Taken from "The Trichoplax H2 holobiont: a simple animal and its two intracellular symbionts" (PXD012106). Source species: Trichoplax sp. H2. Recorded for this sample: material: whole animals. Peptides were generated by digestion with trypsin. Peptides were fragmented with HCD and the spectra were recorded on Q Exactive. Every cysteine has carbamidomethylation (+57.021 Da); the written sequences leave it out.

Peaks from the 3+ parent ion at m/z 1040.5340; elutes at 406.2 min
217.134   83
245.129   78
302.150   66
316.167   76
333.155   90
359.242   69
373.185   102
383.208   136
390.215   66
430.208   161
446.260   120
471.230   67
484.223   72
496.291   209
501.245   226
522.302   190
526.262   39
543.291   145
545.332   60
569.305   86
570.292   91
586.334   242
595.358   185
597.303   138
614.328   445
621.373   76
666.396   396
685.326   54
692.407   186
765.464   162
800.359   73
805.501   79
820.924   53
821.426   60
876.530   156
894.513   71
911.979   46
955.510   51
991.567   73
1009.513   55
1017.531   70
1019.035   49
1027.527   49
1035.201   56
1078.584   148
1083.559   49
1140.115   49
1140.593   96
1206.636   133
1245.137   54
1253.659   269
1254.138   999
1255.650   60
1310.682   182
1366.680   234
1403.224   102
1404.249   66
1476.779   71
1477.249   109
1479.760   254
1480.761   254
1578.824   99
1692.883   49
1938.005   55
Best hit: APFGQLPMLEVDDKVLCQSDAIAVYLAR
Est. probability: 99%
Formula: C139H223N35O42S2; Explained intensity: 58%; Bond coverage: 17 of 27; Precursor neutral mass: 3118.580 Da; Residues the ladder does not order: A1-F3, P7-L9, E10-K14, L26-R28
Ions assigned: PF-CO internal = 217.134, PF internal = 245.129, PFG internal = 302.150, b3 = 316.167, FGQ internal = 333.155, y3 = 359.242, b4 = 373.185, PFGQ internal = 430.208, PMLE internal = 471.230, b5-NH3 = 484.223, y9^2 = 496.291, b5 = 501.245, y4 = 522.302, PFGQL internal = 543.291, PMLEV internal = 570.292, a6 = 586.334, b6-NH3 = 597.303, b6 = 614.328, y5 = 621.373, PMLEVD internal = 685.326, y6 = 692.407, y7 = 805.501, b15^2 = 820.924, b15^2 M+1 = 821.426, y8 = 876.530, b9 = 955.510, y9 = 991.567, y18-H2O^2 = 1009.513, y10 = 1078.584, y11 = 1206.636, y22-NH3^2 = 1245.137, y22^2 = 1253.659, y12 = 1366.680, y13 = 1479.760, y13 M+1 = 1480.761, y14 = 1578.824